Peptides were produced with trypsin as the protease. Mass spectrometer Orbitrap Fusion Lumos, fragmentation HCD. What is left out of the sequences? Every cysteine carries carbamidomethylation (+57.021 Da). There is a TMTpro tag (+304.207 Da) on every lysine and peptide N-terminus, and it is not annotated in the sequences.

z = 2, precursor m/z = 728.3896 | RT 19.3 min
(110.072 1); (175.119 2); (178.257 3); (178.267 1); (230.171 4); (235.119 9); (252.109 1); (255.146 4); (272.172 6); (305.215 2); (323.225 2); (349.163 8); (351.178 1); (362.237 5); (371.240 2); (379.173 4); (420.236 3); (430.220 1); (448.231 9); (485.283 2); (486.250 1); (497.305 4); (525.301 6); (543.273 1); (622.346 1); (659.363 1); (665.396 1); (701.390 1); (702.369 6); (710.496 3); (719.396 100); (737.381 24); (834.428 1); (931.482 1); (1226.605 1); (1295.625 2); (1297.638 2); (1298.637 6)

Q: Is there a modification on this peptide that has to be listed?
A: Nope.

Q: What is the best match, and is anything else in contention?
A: GYPDPHNVPR - 0.99

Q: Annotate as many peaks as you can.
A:
- 110.07: imm H
- 175.12: y1
- 235.12: int(PH)
- 252.11: int(HN)
- 255.15: y2-NH3
- 272.17: y2
- 305.22: tag ion
- 349.16: int(PHN)
- 351.18: int(HNV)
- 362.24: b1
- 371.24: y3
- 448.23: int(PHNV)
- 485.28: y4
- 486.25: b6^2
- 497.31: a2
- 525.30: b2
- 543.27: b7^2
- 622.35: b3
- 702.37: y6-NH3
- 719.40: y6
- 737.38: b4
- 834.43: b5
- 931.48: y8